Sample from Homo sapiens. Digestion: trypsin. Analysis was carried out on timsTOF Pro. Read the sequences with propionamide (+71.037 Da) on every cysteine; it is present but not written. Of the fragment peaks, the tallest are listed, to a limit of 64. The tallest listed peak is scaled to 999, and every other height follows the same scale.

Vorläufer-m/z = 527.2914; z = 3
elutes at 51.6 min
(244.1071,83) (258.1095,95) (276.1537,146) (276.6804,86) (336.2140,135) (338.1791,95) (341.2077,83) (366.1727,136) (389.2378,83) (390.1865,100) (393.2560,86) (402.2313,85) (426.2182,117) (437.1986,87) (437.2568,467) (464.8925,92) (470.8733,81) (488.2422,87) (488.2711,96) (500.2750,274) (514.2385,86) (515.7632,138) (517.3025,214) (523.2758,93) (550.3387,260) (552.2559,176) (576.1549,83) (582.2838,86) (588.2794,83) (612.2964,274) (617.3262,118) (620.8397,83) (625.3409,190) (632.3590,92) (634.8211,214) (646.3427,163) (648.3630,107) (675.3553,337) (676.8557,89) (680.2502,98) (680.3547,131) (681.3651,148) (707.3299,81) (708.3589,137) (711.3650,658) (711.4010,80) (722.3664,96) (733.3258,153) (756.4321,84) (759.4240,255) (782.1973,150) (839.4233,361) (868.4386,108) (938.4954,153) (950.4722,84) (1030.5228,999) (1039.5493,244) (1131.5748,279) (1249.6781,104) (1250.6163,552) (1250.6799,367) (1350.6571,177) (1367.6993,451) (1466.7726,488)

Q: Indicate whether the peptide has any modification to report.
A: No modifications to list.

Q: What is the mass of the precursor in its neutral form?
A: In daltons, 1578.852, from (m/z − 1.00728) × 3.

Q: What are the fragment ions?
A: y2 +EK (276.15); y3 +L (389.24); y4 +Q (517.30); y5 +E (646.34); y6 +I (759.42); y8 +PC (1030.52); y8²⁺ (515.76); y9 +T (1131.57); y10²⁺ +H (634.82); y11 +V (1367.70); y12 +V (1466.77); b5 (550.34); y4-NH3 (500.28); y10-H2O (1250.62); y11-NH3 (1350.66); y11-H2O²⁺ (675.36); b9-H2O²⁺ (523.28); internal EQ (258.11)

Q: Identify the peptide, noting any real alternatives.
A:
1. IVVHTPCIEQLEK (prob. 99%)

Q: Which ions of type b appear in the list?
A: b5.

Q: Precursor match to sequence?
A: By calculation the m/z is 527.2886, which means an error of +5.3 ppm.

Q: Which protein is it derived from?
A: Diacylglycerol kinase zeta (DGKZ, Q13574), residues 135 to 147.

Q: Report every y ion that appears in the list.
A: y2, y3, y4, y5, y6, y8, y9, y10, y11 and y12.